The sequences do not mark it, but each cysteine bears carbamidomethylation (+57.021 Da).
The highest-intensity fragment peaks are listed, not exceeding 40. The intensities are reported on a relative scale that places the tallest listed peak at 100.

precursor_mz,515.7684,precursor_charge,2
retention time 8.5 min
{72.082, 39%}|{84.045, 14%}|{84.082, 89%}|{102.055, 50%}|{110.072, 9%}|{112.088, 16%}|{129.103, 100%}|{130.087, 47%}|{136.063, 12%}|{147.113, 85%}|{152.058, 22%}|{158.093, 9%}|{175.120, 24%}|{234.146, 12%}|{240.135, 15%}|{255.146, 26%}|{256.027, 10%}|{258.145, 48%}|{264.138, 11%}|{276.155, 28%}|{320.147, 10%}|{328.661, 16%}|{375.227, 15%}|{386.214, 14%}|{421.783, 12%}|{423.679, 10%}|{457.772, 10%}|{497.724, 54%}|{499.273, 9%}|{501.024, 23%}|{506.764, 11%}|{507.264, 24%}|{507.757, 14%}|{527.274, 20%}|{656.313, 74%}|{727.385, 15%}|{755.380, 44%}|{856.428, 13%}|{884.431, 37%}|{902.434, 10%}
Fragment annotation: 72.082: imm V | 84.045: imm E-H2O | 84.082: imm K-NH3 | 102.055: imm E | 112.088: imm R-NH3 | 129.103: y1-H2O | 130.087: y1-NH3 | 147.113: y1 | 258.145: y2-H2O | 264.138: b4++ | 276.155: y2 | 320.147: b5-NH3++ | 328.661: b5++ | 375.227: y3 | 499.273: a4 | 506.764: parent-H2O++ | 507.264: parent-NH3++ | 527.274: b4 | 656.313: b5 | 727.385: a6 | 755.380: b6 | 856.428: y7-H2O | 884.431: b7
Proposed peptides:
* RQNQEVEK | 0.95
Mods: none
Formula: C41H71N15O16
Monoisotopic mass: 1029.5203 Da
Precursor error: +1.9 ppm
Explained intensity: 74%
Source protein: Tubulin-specific chaperone C (TBCC, Q15814)
Location: 47-54
Stretches of unproven order: R1-Q4

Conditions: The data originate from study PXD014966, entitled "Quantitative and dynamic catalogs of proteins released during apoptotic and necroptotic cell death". The sample material stems from Homo sapiens. Sample conditions: time: 3 h; method: label-free. Digestion of the proteins employed trypsin. Fragmentation technique: HCD.